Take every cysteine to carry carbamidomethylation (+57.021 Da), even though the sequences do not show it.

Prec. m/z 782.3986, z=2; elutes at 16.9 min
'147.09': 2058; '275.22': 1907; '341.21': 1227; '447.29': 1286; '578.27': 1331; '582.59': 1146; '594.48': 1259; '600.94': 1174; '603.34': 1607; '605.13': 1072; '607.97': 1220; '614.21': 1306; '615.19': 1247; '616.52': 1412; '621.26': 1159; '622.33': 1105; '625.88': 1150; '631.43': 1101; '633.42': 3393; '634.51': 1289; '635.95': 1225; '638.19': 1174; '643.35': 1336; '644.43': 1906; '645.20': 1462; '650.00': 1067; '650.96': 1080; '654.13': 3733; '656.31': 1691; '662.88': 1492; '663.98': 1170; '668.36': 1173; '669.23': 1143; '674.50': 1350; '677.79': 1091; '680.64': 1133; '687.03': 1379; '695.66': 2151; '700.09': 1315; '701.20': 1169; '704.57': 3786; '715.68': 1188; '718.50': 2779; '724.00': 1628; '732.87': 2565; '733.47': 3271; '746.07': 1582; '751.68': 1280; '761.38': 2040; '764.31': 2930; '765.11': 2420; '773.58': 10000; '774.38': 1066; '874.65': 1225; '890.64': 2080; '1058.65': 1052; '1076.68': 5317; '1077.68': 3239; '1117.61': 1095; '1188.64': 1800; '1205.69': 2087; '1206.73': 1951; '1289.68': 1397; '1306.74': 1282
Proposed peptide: VGTTEGEEKGEATKK - almost certain
Molecular formula: C64H110N18O27 | Calculated monoisotopic mass: 1562.7788 Da | Precursor error: +2.5 ppm | Backbone bonds with an ion: 11 of 14 | Species: Trypanosoma brucei | Measured neutral mass: 1562.783 Da | Residues the ladder does not order: V1-G2, G6-E7, G10-E11
Fragment matches: [(147.09, "y1"), (275.22, "y2"), (341.21, "b4-H2O"), (447.29, "y4"), (603.34, "y11²⁺"), (633.42, "y6"), (634.51, "y6+i"), (654.13, "y12²⁺"), (656.31, "b7-H2O"), (674.50, "b7"), (704.57, "y13²⁺"), (761.38, "y7"), (773.58, "parent-H2O²⁺"), (890.64, "y8"), (1058.65, "y10-H2O"), (1076.68, "y10"), (1077.68, "y10+i"), (1117.61, "b11"), (1188.64, "b12"), (1205.69, "y11"), (1206.73, "y11+i"), (1289.68, "b13"), (1306.74, "y12")]

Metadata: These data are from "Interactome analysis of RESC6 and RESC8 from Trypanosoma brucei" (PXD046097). Sample species: Trypanosoma brucei. The protein sample was treated with trypsin for digestion. Acquisition: HCD on Orbitrap Fusion Lumos. Expect fragment mass errors of up to 0.5 m/z.